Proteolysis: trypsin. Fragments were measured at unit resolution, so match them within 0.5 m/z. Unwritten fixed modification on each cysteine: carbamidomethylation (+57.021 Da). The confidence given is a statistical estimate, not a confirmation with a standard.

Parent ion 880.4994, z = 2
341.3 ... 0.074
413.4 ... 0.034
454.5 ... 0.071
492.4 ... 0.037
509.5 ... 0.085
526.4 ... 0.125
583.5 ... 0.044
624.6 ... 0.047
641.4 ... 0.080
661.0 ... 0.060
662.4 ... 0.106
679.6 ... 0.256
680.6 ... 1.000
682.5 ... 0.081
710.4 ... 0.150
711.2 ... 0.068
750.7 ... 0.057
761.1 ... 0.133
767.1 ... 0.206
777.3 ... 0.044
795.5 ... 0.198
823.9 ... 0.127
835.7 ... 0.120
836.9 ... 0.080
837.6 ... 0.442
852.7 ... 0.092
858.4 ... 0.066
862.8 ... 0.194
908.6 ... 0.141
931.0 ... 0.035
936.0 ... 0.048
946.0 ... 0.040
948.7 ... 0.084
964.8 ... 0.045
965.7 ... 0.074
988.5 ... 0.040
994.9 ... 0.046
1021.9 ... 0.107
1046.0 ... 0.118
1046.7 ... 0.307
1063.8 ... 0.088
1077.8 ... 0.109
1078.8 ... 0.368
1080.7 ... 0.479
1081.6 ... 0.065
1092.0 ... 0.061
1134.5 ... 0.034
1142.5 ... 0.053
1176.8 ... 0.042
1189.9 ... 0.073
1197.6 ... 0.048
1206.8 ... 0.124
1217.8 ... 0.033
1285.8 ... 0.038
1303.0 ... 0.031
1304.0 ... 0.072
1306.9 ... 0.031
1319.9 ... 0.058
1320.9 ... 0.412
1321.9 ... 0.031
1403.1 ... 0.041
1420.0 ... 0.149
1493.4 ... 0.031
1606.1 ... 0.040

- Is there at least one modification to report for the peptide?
  Yes. Modification(s): a heavy SILAC label on K13 and a heavy SILAC label on K15.

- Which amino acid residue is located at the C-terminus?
  K = lysine.

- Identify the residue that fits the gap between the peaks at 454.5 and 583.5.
  The residue mass of glutamate (E) is 129.0, which matches the gap of 129.0.

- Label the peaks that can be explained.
  341.3 (b3), 454.5 (y3), 526.4 (a5), 583.5 (y4), 661.0 (y11++), 662.4 (y5-H2O), 680.6 (y5), 682.5 (b6), 710.4 (y12++), 767.1 (y13++), 795.5 (y6), 835.7 (b8-NH3), 836.9 (b8-NH3 13C), 852.7 (b8), 908.6 (y7), 948.7 (b9-NH3), 965.7 (b9), 1021.9 (y8), 1063.8 (b10-NH3), 1078.8 (y9), 1080.7 (b10), 1081.6 (b10 13C), 1189.9 (y10-NH3), 1206.8 (y10), 1304.0 (y11-NH3), 1306.9 (b12), 1320.9 (y11), 1321.9 (y11 13C), 1420.0 (y12), 1606.1 (b14)

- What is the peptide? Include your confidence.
  1. LNIVNQGLLDPEK[Label:13C(6)15N(2)]YK[Label:13C(6)15N(2)]: high

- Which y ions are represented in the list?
  y3, y4, y5, y6, y7, y8, y9, y10, y11, y12 and y13.